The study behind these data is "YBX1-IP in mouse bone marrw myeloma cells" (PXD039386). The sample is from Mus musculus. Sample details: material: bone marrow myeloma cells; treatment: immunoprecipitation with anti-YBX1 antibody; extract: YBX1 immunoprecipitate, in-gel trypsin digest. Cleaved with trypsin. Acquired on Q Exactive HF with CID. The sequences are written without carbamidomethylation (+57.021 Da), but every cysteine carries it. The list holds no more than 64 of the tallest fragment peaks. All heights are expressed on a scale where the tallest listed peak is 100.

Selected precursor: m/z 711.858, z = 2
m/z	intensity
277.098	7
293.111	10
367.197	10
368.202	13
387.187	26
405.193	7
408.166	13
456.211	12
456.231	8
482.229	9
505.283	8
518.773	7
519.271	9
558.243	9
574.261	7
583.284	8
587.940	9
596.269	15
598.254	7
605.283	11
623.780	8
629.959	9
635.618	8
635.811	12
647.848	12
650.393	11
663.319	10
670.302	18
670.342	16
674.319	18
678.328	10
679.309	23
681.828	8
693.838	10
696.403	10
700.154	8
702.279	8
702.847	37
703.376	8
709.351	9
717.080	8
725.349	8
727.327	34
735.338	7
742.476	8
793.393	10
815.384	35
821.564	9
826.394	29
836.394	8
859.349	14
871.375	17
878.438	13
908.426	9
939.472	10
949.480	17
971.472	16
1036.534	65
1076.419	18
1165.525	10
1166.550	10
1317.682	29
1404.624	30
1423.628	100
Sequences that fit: {"EKEPIVGSTDYGK": "near certain, 99%"}
Mods: none | Explained intensity: 30% | Bonds covered: 8 of 12 | Protein match: Spectrin alpha chain, non-erythrocytic 1 (Sptan1, P16546) | Protein's organism: Mus musculus | Precursor neutral mass: 1421.701 Da
Peak labels:
277.098	7	none
293.111	10	none
367.197	10	y3
368.202	13	b7-H2O^2+
387.187	26	b3
405.193	7	y8-NH3^2+
408.166	13	none
456.211	12	none
456.231	8	none
482.229	9	y4
505.283	8	none
518.773	7	y10^2+
519.271	9	y10^2+ isotope
558.243	9	none
574.261	7	none
583.284	8	y11^2+
587.940	9	none
596.269	15	none
598.254	7	none
605.283	11	none
623.780	8	none
629.959	9	none
635.618	8	none
635.811	12	none
647.848	12	none
650.393	11	none
663.319	10	none
670.302	18	y6
670.342	16	none
674.319	18	none
678.328	10	none
679.309	23	none
681.828	8	none
693.838	10	none
696.403	10	b6
700.154	8	none
702.279	8	none
702.847	37	prec-H2O^2+
703.376	8	none
709.351	9	none
717.080	8	none
725.349	8	none
727.327	34	y7
735.338	7	none
742.476	8	none
793.393	10	none
815.384	35	none
821.564	9	none
826.394	29	y8
836.394	8	none
859.349	14	none
871.375	17	none
878.438	13	none
908.426	9	none
939.472	10	y9
949.480	17	none
971.472	16	none
1036.534	65	y10
1076.419	18	none
1165.525	10	none
1166.550	10	none
1317.682	29	none
1404.624	30	none
1423.628	100	none